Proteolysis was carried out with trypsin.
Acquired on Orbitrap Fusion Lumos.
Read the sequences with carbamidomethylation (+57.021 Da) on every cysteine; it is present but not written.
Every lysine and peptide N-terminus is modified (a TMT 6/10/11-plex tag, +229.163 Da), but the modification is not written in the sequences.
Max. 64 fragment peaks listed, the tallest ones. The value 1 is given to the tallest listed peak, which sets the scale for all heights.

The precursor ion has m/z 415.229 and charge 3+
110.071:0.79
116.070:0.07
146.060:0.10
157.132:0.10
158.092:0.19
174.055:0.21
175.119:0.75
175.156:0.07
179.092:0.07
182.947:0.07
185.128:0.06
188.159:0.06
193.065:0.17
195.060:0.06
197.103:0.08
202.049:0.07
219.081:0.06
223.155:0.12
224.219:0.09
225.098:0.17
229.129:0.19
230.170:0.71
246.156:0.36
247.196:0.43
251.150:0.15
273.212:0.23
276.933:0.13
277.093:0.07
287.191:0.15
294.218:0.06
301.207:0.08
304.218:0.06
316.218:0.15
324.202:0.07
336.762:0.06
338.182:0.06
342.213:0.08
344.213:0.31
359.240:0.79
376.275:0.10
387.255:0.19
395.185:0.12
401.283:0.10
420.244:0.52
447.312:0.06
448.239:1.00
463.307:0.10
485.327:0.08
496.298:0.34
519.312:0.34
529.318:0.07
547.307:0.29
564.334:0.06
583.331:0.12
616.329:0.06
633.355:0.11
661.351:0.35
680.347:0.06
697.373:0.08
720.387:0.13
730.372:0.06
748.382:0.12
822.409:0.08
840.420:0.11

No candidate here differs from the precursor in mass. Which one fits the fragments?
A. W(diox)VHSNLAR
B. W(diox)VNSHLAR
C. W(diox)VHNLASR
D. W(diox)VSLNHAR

Option B: W(diox)VNSHLAR.

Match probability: 0.90
Annotated peaks:
| m/z | ion |
|---|---|
| 110.071 | imm. H |
| 157.132 | internal LA-CO |
| 158.092 | y1-NH3 |
| 175.119 | y1 |
| 185.128 | internal LA |
| 197.103 | internal SH-CO |
| 223.155 | internal HL-CO |
| 225.098 | internal SH |
| 229.129 | y2-NH3 |
| 230.170 | intact tag |
| 246.156 | y2 |
| 251.150 | internal HL |
| 338.182 | internal SHL |
| 342.213 | y3-NH3 |
| 359.240 | y3 |
| 420.244 | a1 |
| 448.239 | b1 |
| 496.298 | y4 |
| 519.312 | a2 |
| 547.307 | b2 |
| 583.331 | y5 |
| 633.355 | a3 |
| 661.351 | b3 |
| 680.347 | y6-NH3 |
| 697.373 | y6 |
| 720.387 | a4 |
| 730.372 | b4-H2O |
| 748.382 | b4 |